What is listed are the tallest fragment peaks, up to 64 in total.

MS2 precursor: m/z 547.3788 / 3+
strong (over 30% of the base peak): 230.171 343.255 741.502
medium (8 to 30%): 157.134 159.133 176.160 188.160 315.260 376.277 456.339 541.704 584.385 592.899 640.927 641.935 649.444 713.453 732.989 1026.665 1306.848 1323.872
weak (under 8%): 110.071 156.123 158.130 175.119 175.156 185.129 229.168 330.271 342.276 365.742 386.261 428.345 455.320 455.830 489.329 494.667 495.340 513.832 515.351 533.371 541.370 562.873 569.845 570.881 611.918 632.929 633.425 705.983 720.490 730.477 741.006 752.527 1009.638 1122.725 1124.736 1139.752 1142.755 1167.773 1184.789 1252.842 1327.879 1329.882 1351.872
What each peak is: y1 +K(+229.16) (376.277), y3 +TR (633.425), y4 +P (730.477), y4(2+) (365.742), y6 +PK(+229.16) (1184.789), y6(2+) (592.899), y7(2+) +L (649.444), b1 +(+229.16)-I (343.255), b2 +L (456.339), b4(2+) +PK(+229.16) (455.830), b7(2+) +PTR (632.929), y2-NH3 (515.351), y4-NH3 (713.453), y6-NH3 (1167.773), y6-NH3(2+) (584.385), y7-NH3(2+) (640.927), a1 (315.260), a2 (428.345), precursor-H2O(3+) (541.370), precursor-NH3(3+) (541.704), whole tag (230.171)
Proposed peptide: (+229.16)-ILPK(+229.16)PTRK(+229.16) (95%)
Modifications: a TMT 6/10/11-plex tag on the N-terminus, a TMT 6/10/11-plex tag on K4 and a TMT 6/10/11-plex tag on K8
Chemical formula: C68[13C]12H141N16[15N]3O16
Theoretical neutral mass: 1639.1117 Da
Backbone bonds with an ion: 5 of 7
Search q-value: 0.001
Source protein: Small ribosomal subunit protein eS7 (Rps7, P62082)
Position in protein: 100-107
Taxon: Mus musculus
Order not fixed by the main ion series: P3-K4, T6-R7

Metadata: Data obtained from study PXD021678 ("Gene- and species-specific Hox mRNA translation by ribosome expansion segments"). Derived from Mus musculus. The study asks how a stem-loop in the 5' UTR of mouse Hoxa9 mRNA recruits ribosomes through rRNA expansion segment ES9S. RNA-protein complexes were pulled down with 4xS1m-aptamer fusion RNAs (Hoxa9 elements P3 and P4 in C3H/10T1/2 cell lysate; Hoxa9 IRES180 and an unrelated viral IRES in E11.5 embryo lysate) against an aptamer-only control, and quantified by TMT 6plex. Experimental condition: strain: C3H/10T1/2; material: cell lysate; extract: 4xS1m aptamer RNA pulldown, RNase A eluate. Digestion protease: trypsin. Setup: LTQ Orbitrap Elite, HCD.